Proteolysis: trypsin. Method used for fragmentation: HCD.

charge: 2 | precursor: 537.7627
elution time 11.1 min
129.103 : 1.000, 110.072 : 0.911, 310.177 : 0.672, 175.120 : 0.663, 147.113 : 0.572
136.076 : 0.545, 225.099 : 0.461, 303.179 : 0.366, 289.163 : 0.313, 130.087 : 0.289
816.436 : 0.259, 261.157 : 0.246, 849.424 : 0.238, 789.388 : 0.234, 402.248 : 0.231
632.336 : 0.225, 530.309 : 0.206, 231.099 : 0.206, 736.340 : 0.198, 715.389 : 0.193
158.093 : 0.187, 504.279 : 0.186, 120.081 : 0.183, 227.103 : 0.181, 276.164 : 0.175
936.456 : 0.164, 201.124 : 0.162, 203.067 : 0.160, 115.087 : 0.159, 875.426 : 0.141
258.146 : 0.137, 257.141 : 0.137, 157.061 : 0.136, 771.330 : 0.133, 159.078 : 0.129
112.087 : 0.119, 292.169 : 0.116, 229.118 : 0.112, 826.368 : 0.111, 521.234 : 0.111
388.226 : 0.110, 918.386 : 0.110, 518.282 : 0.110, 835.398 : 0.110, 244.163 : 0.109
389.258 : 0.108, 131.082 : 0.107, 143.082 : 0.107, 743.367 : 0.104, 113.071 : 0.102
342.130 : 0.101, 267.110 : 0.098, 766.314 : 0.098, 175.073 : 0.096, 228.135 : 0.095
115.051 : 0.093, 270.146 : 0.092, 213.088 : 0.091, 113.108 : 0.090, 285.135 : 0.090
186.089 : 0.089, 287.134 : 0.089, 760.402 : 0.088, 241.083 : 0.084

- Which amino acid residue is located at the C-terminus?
  Residue: arginine (R).

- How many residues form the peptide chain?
  Residues: 10.

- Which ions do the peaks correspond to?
  175.120 = y_1 +R, 289.163 = y_3 +GG, 402.248 = y_4 +L, 530.309 = y_5 +Q, 715.389 = y_7 +GQ, 816.436 = y_8 +T, 158.093 = y_1-NH3, 257.141 = y_5-NH3^2, 241.083 = b_2-H2O, 342.130 = b_3-H2O, 826.368 = b_8-NH3, 231.099 = a_2, 228.135 = internal LGG, 287.134 = internal TGQ, 112.087 = Imm-R-NH3

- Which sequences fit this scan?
  EETGQQLGGR
Posterior probability: 0.99
Could also be: none found

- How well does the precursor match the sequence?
  The m/z calculates to 537.7624, so the error is +0.6 ppm.